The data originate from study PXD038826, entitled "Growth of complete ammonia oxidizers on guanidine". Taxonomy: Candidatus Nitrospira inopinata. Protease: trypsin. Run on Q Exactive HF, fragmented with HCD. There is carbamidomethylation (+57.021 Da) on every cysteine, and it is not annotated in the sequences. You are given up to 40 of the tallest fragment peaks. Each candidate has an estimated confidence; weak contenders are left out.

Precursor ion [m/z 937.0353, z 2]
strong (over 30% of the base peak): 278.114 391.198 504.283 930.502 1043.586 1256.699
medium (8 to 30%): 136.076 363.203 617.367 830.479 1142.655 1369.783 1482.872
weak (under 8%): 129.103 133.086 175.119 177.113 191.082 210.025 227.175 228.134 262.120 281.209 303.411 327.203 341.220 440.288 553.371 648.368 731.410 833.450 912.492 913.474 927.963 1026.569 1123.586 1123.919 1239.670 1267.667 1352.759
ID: (+43.01)-AYILINVIPGQTSSVVR [90%]
PTMs: carbamylation on the N-terminus
Chemical formula: C84H141N23O25
Mass error: +4.9 ppm
Backbone bonds with an ion: 10 of 16
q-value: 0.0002
Neutral mass: 1872.056 Da
Residues whose order the peaks leave open: A1-Y2, G10-Q11, T12-V16
Fragment ions: y1 175.119 | y6 648.368 | y8 833.450 | y9 930.502 | y10 1043.586 | y11 1142.655 | y12 1256.699 | y13 1369.783 | y14 1482.872 | b2 278.114 | b3 391.198 | b4 504.283 | b5 617.367 | b6 731.410 | b7 830.479 | y9-H2O 912.492 | y9-NH3 913.474 | y10-NH3 1026.569 | y12-NH3 1239.670 | y13-NH3 1352.759 | a3 363.203 | internal IL 227.175 | internal IN 228.134 | internal INV 327.203 | internal LIN 341.220 | internal LINV 440.288 | imm Y 136.076